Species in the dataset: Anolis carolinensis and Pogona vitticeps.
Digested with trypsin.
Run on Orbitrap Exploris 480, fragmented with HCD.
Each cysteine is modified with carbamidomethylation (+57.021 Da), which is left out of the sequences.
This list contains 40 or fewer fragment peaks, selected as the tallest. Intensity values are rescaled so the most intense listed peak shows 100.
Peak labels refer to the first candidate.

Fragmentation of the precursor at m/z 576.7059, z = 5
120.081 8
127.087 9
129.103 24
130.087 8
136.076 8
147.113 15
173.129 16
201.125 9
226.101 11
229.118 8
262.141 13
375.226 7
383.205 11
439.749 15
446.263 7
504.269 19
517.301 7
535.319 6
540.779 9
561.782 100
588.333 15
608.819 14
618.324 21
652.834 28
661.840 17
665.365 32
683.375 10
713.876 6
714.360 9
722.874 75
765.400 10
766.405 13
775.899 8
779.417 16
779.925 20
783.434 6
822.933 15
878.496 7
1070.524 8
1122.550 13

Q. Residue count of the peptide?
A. Residues: 26.

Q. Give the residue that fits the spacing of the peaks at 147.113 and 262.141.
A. Gap: 115.028 | Match: aspartate (D) | Residue mass: 115.027

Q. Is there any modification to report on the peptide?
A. No.

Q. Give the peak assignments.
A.
y1 +K: 147.113
y2 +D: 262.141
y3 +L: 375.226
y4 +A: 446.263
y5 +A: 517.301
y6 +A: 588.333
y12^2: 608.819
y13^2 +L: 665.365
y14^2 +D: 722.874
y15^2 +I: 779.417
y16^2 +S: 822.933
b6: 765.400
b6^2: 383.205
b7 +I: 878.496
b7^2: 439.749
b8^2 +E: 504.269
b9 +D: 1122.550
b9^2: 561.782
b10^2 +L: 618.324
b11^2 +S: 661.840
b13^2 +ID: 775.899
y1-H2O: 129.103
y1-NH3: 130.087
y14-H2O^2: 713.876
y14-NH3^2: 714.360
b11-H2O^2: 652.834
internal-LS-CO: 173.129
internal-LS: 201.125
internal-DL: 229.118
y15^2 13C: 779.925

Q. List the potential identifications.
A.
* HRLQTEIEDLSIDLERANSAAAALDK (confident, 99%)

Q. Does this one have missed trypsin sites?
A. Uncut after R2 and R16; total 2.

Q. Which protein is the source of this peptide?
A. Myosin heavy chain 7B (myh7b, G1KH46, Anolis carolinensis), residues 1429 to 1454; the same sequence is also encoded elsewhere (other genes: 1).